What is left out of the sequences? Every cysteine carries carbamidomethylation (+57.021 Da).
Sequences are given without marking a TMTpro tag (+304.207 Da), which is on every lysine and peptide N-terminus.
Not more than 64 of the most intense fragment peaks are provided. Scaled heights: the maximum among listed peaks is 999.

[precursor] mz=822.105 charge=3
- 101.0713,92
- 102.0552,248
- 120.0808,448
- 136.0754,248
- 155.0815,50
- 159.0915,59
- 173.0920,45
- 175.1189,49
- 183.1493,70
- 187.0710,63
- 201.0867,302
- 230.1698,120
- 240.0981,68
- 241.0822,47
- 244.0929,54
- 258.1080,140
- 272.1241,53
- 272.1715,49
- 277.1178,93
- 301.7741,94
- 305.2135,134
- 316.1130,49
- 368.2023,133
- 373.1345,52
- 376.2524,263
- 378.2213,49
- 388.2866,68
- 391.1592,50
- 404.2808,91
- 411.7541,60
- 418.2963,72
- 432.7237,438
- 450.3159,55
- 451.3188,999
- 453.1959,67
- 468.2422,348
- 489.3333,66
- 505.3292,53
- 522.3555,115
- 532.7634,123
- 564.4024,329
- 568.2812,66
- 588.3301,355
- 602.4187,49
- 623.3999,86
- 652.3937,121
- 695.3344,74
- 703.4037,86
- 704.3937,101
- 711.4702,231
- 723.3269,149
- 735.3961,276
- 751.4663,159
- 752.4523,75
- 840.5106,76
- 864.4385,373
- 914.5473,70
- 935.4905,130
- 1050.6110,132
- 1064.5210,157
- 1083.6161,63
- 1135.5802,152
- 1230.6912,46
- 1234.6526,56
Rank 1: APDFEAEAVFDQEFIK
How sure: 0.99
PTMs: only the fixed ones
Chemical formula: C102[13C]14H172N20[15N]4O34
Monoisotopic mass: 2463.2819 Da
Share of listed intensity explained: 56%
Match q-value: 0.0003
Matched peaks: 101.0713 is Q immonium, 102.0552 is E immonium, 120.0808 is F immonium, 173.0920 is internal EA-28, 201.0867 is internal EA, 240.0981 is internal QE-18, 244.0929 is internal DQ, 258.1080 is internal QE, 272.1241 is internal AEA, 277.1178 is internal FE, 305.2135 is intact tag, 373.1345 is internal DQE, 376.2524 is b(1), 391.1592 is internal FDQ, 411.7541 is y(4)-18^2+, 451.3188 is y(1), 564.4024 is y(2), 588.3301 is b(3), 711.4702 is y(3), 735.3961 is b(4), 840.5106 is y(4), 864.4385 is b(5), 935.4905 is b(6), 1064.5210 is b(7), 1083.6161 is y(6)

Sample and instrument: The sample derives from Arabidopsis thaliana. Recorded for this sample: material: seedlings; medium: MS solid medium. The protease used was trypsin. Instrument: Q Exactive HF; fragmentation: HCD.